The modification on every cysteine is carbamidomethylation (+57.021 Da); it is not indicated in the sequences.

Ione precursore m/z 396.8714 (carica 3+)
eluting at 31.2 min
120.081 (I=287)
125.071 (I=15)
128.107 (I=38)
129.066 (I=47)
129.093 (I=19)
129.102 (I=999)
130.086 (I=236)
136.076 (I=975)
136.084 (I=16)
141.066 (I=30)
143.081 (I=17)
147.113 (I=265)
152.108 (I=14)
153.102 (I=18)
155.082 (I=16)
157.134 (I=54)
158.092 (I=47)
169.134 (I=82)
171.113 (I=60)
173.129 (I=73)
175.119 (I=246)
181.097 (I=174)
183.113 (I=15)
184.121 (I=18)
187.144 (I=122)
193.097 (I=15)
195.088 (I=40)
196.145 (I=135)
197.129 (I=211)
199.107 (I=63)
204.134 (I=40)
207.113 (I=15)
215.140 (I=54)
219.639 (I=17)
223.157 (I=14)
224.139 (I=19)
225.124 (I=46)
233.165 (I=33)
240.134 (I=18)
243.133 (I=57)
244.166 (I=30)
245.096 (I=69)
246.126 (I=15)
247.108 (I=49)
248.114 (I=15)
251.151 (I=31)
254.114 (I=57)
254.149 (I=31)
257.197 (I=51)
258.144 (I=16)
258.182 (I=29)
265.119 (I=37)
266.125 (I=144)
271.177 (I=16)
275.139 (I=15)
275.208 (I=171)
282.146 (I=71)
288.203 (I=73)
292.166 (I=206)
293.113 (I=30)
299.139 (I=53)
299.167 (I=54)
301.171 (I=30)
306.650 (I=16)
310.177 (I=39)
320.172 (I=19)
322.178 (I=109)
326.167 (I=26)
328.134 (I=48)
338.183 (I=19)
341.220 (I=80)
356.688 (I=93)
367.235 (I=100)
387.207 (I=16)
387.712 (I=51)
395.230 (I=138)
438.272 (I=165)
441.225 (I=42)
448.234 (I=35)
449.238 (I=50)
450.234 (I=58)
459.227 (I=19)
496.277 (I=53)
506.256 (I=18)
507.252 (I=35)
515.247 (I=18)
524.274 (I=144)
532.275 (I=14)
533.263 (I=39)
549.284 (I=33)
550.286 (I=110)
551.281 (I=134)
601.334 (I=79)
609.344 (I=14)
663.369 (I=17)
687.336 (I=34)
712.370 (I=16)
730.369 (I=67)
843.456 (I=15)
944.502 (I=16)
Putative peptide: M[+15.9949]PTIEYYKK [0.99]
Mods: oxidation on M1
Chemical formula: C55H85N11O16S
Calculated monoisotopic mass: 1187.5896 Da
Mass error: +2.3 ppm
Bonds covered: 7 of 8
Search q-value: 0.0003
From protein: Probable cytosol aminopeptidase (pepA, Q73QZ3)
Residues: 393-401
Taxon: Treponema denticola
Order taken from the database: M1-P2
Assignments:
y1-H2O	129.102
y1-NH3	130.086
Y immonium	136.076
y1	147.113
b2-CH4SO	181.097
y3²⁺	219.639
b2	245.096
y2-H2O	257.197
y2-NH3	258.182
y2	275.208
b3-CH4SO	282.146
y4²⁺	301.171
b3-H2O	328.134
y5-H2O²⁺	356.688
b4-CH4SO	395.230
y3	438.272
b4	459.227
b5-CH4SO	524.274
y4	601.334
b6-CH4SO	687.336
y5-H2O	712.370
y5	730.369
y6	843.456
y7	944.502

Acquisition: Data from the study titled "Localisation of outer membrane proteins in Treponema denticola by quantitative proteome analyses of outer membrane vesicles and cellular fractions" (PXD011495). The sample comes from Treponema denticola ATCC 35405. Sample conditions: strain: ATCC 35405. Proteins were subjected to digestion with trypsin. Instrument used: Q Exactive. Fragmentation used: HCD.